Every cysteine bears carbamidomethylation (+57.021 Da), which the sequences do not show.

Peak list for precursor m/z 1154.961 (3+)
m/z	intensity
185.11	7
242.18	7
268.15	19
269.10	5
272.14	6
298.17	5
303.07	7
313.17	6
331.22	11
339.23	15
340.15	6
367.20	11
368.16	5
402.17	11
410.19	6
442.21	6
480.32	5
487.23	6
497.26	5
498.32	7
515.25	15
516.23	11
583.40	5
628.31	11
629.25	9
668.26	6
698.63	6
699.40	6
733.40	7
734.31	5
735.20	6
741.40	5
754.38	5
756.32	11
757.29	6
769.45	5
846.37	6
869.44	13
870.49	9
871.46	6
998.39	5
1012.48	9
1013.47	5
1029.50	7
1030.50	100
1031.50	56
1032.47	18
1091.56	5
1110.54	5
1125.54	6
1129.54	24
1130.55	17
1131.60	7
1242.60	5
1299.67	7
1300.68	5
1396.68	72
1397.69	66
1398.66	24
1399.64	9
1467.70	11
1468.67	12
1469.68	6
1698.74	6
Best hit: AMQALLQIQQGLQTLQTEAPGLVPSLGSFGISR[Label:13C(6)15N(4)] - 0.99
Elemental formula: C146[13C]6H254N38[15N]4O47S
Calculated monoisotopic mass: 3461.8580 Da
Bond coverage: 18 of 32
Source protein: Ubiquilin-4 (UBQLN4, Q9NRR5)
Location: 465-497
Precursor neutral mass: 3461.861 Da
Order taken from the database: A1-Q3, G11-E18, P24-S25, G27-F29, G30-I31
Annotated peaks:
mz,ion
1030.50,y_10
1396.68,y_14
1397.69,y_14 13C
1031.50,y_10 13C
1129.54,y_11
1130.55,y_11 13C
515.25,b_5
869.44,b_8
1468.67,y_15 13C
367.20,y_3-H2O or y_7^2
1467.70,y_15
756.32,b_7
628.31,b_6
331.22,b_3
402.17,b_4
1012.48,y_10-H2O
870.49,b_8 13C
733.40,y_7
1299.67,y_13
303.07,a_3
185.11,y_1
757.29,b_7 13C
442.21,y_4
272.14,y_2
1125.54,b_10
487.23,a_5
846.37,y_8
313.17,b_3-H2O
1300.68,y_13 13C
1242.60,y_12
497.26,b_5-H2O
998.39,b_18^2

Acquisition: Taxonomy: Homo sapiens. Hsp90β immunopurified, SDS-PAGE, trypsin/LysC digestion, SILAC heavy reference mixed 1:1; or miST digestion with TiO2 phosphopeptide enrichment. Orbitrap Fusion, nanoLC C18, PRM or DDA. Data acquired on Orbitrap Fusion. Fragments were measured at unit resolution, so match them within 0.5 m/z.